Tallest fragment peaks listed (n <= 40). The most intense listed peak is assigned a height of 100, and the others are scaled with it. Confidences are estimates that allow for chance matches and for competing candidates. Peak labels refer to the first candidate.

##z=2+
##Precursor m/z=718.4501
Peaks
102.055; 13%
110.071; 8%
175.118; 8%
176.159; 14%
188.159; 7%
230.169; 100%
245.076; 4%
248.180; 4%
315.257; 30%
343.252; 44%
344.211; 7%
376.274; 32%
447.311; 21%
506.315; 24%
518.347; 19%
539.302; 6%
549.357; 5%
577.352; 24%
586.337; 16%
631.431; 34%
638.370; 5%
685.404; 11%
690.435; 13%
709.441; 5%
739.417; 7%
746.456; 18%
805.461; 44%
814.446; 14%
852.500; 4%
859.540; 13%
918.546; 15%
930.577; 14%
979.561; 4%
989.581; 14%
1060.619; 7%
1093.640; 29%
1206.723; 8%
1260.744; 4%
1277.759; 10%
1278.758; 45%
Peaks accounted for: y1 +K[TMT6plex] = 376.274, y2 +A = 447.311, y3 +A = 518.347, y4 +L = 631.431, y5 +D = 746.456, y6 +L = 859.540, y7 +A = 930.577, y8 +Y = 1093.640, b1 +[TMT6plex]-I = 343.252, b2 +Y = 506.315, b3 +A = 577.352, b4 +L = 690.435, b5 +D = 805.461, b6 +L = 918.546, b7 +A = 989.581, b8 +A = 1060.619, a1 = 315.257, a3 = 549.357, p-H2O++ = 709.441, cleaved tag = 230.169
Top hit: [TMT6plex]-IYALDLAAK[TMT6plex], 99%
Error: +0.3 ppm | Matched intensity: 72% | Backbone bonds with an ion: 8 of 8 | Measured neutral mass: 1434.886 Da

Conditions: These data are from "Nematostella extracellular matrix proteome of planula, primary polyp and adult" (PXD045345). The analysed material came from Nematostella vectensis. Sample conditions: material: decellularized mesoglea (extracellular matrix). The proteins had been digested by trypsin. Instrument: Q Exactive.